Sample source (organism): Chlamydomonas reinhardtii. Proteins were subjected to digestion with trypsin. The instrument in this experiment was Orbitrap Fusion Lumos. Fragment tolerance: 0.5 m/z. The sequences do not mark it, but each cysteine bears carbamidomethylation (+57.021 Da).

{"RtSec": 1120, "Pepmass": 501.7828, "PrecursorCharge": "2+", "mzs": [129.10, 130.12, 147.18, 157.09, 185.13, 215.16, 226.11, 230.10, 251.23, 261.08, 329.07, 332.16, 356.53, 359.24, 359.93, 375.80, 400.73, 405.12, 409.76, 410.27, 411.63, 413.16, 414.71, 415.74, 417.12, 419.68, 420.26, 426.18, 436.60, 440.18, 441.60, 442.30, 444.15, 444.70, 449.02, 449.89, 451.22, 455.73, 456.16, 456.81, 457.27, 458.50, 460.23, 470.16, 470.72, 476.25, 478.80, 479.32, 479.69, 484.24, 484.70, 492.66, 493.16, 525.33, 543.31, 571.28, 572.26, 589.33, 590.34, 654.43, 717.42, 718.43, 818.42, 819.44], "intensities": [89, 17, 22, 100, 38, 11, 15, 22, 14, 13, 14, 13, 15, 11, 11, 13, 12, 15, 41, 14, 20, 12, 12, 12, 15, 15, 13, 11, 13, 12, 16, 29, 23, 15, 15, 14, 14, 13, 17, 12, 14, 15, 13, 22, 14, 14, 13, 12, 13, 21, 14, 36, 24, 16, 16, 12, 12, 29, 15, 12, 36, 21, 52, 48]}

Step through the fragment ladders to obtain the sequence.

A neutral mass of 1001.551 Da follows from the precursor at m/z 501.7828 with charge 2+.

y series (read from the C-terminus; start 19.018, water plus a proton):
y1 147.18: +128.16 = K/Q
y2 261.08: +113.90 = N
y3 332.16: +71.08 = A
y4 460.23: +128.07 = K/Q
y5 589.33: +129.10 = E
y6 717.42: +128.09 = K/Q
y7 818.42: +101.00 = T
Intact peptide (MH+) less the final y ion: 184.14 = perhaps A + L/I, or P + S (order unknown)

b ladder (N-terminus first), start = proton (1.007):
b2 185.13: +184.12 = perhaps A + L/I, or P + S (order unknown)
b(n) 543.31: +358.18 = residues not identified by this step

Combined: (184.12 Da)T(K/Q)E(K/Q)AN(K/Q). These steps give only the mass of each gap.

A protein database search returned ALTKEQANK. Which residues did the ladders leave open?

184.12: AL, 184.121 by calculation
Peptide mass: 1001.551 Da (calculated).

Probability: 99%
What each peak is:
y1-H2O 129.10
y1 147.18
a2 157.09
b2 185.13
y2 261.08
y3 332.16
y6++ 359.24
y7++ 409.76
y4 460.23
precursor-H2O++ 492.66
b5-H2O 525.33
b5 543.31
y5-H2O 571.28
y5-NH3 572.26
y5 589.33
y5 13C 590.34
y6 717.42
y6 13C 718.43
y7 818.42